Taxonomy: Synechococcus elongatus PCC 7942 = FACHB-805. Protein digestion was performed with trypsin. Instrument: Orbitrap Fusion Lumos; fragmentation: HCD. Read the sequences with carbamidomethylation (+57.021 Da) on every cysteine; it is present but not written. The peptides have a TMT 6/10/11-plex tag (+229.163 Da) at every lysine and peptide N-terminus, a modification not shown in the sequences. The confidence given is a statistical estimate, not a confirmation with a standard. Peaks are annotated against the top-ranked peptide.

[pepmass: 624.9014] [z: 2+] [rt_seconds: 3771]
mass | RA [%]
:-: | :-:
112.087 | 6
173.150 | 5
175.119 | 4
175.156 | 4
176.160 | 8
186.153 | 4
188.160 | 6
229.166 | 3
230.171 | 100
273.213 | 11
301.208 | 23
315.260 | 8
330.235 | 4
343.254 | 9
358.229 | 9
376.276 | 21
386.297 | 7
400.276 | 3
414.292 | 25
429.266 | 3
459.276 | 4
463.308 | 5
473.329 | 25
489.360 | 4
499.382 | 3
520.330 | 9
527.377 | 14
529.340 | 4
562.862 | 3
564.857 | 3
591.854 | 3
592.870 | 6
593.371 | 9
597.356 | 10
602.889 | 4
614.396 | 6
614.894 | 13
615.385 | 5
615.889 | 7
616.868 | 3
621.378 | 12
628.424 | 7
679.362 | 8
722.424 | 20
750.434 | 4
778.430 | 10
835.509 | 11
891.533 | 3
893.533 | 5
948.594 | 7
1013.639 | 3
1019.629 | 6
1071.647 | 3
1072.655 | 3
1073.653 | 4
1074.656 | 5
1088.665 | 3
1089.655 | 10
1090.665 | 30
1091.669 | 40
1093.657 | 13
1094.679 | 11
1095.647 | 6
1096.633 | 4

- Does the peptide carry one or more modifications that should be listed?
  No modification to report.

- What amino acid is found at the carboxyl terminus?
  K, lysine.

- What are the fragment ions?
  230.171: whole tag, 273.213: a1, 301.208: b1, 376.276: y1, 386.297: a2, 414.292: b2, 429.266: int(LITT), 463.308: y2, 499.382: a3, 520.330: y3, 527.377: b3, 621.378: y4, 628.424: b4, 722.424: y5, 835.509: y6, 948.594: y7

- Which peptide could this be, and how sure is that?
  #1 ALITTGSK | confident

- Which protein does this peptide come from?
  NAD(P)H-quinone oxidoreductase subunit N (ndhN, Q31L05), residues 2 to 9.